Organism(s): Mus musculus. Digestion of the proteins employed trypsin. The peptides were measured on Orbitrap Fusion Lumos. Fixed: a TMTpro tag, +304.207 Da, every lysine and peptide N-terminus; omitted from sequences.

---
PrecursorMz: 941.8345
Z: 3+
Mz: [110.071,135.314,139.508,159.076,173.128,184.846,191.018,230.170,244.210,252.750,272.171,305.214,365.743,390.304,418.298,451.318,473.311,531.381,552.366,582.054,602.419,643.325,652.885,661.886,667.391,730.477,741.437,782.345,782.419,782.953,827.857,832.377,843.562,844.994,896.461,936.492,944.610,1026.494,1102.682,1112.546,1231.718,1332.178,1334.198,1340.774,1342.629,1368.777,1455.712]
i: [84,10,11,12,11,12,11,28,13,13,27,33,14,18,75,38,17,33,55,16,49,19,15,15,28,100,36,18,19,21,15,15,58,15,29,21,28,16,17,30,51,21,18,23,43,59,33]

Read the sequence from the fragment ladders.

The 3+ precursor at m/z 941.8345 corresponds to a neutral mass of 2822.482 Da.

y series, C-terminal residue first, counted from water plus a proton (19.018):
y1 451.318: +432.300 = K(+304.21)
y2 552.366: +101.048 = T
y3 667.391: +115.025 = possibly D
y4 782.419: +115.028 = D
y5 896.461: +114.042 = N
y7 1112.546: +216.085 = a gap that fits C + L/I, or D + T, or E + S (order open)
y9 1342.629: +230.083 = a gap that fits E + T (order open)
y10 1455.712: +113.083 = L/I
Step from the last y ion to MH+: 1367.78 = a stretch of undetermined residues

b-ion ladder, read starting at the N-terminus, from a single proton (1.007):
b1 418.298: +417.291 = L/I with the terminal +304.21
b2 531.381: +113.083 = L/I
b3 602.419: +71.038 = A
b4 730.477: +128.058 = Q
b5 843.562: +113.085 = L/I
b6 944.610: +101.048 = T
b8 1102.682: +158.072 = a gap that fits A + S, or G + T (order open)
b9 1231.718: +129.036 = E
b10 1368.777: +137.059 = H

Combined: LLAQLT(158.072 Da)EHL(230.083 Da)(216.085 Da)ND(115.025 Da)TK. These steps give only the mass of each gap. L is written for L/I.

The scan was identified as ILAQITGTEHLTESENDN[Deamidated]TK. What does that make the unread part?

GT accounts for the 158.072 gap (calc. 158.069).
TE accounts for the 230.083 gap (calc. 230.090).
SE accounts for the 216.085 gap (calc. 216.075).
N[Deamidated] accounts for the 115.025 gap (calc. 115.027).
Whole peptide: calculated 2822.479 Da, measured 2822.482.

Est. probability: 0.99
Identified fragments: 110.071 [imm H], 159.076 [internal TG], 305.214 [whole tag], 390.304 [a1], 418.298 [b1], 451.318 [y1], 531.381 [b2], 552.366 [y2], 602.419 [b3], 667.391 [y3], 730.477 [b4], 741.437 [b11++], 782.419 [y4], 782.953 [b12-H2O++], 843.562 [b5], 896.461 [y5], 944.610 [b6], 1102.682 [b8], 1112.546 [y7], 1231.718 [b9], 1342.629 [y9], 1368.777 [b10], 1455.712 [y10]